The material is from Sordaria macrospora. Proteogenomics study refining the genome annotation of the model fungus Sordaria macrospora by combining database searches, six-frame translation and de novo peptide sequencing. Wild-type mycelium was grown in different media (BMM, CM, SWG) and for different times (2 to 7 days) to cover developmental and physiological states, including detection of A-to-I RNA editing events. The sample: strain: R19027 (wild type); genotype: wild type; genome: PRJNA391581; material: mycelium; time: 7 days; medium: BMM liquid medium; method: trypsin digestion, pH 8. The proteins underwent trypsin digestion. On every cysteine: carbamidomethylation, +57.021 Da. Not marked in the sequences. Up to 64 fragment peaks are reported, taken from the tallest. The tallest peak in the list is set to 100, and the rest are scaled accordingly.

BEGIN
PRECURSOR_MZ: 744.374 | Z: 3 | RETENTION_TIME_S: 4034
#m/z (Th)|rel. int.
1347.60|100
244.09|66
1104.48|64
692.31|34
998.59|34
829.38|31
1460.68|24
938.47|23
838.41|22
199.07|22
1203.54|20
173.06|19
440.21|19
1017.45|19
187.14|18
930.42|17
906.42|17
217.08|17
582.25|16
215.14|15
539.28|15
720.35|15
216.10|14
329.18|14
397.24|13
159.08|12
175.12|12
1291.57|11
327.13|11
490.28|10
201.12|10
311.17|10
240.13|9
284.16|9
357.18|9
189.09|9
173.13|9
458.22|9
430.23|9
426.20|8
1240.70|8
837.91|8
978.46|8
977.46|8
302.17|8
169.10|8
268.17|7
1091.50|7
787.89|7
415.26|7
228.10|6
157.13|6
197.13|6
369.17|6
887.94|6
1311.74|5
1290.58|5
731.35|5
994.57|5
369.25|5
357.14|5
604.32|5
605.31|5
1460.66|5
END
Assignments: 175.12 is y1 +R, 692.31 is y7, 829.38 is y8 +H, 930.42 is y9 +T, 1017.45 is y10 +S, 1104.48 is y11 +S, 1203.54 is y12 +V, 1290.58 is y13 +S, 1347.60 is y14 +G, 1460.68 is y15 +L, 837.91 is y17^2 +TL, 173.06 is b2 +N[Deamidated]G, 244.09 is b3 +A, 357.18 is b4 +I, 458.22 is b5 +T, 440.21 is b5-H2O, 539.28 is b6-H2O, 216.10 is a3, 329.18 is a4, 430.23 is a5, 173.13 is int. TV-CO, 187.14 is int. IT-CO, 189.09 is int. ST, 197.13 is int. IT-H2O, 201.12 is int. TV, 215.14 is int. IT, 284.16 is int. TVT-H2O, 302.17 is int. TVT, 415.26 is int. ITVT
Leading candidate: N[Deamidated]GAITVTLLGSVSSTHGNSMGAR
Match confidence: probable
Modifications: deamidation on N1
Chemical formula: C91H155N29O34S
Theoretical neutral mass: 2230.1012 Da
Bonds covered: 15 of 22
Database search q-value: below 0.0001
Protein: WSC domain-containing protein (SMACR_04850, A0A8S8ZXU5)
Residues: 805-827
Stretches of unproven order: N1-G2, T7-L8, G17-A22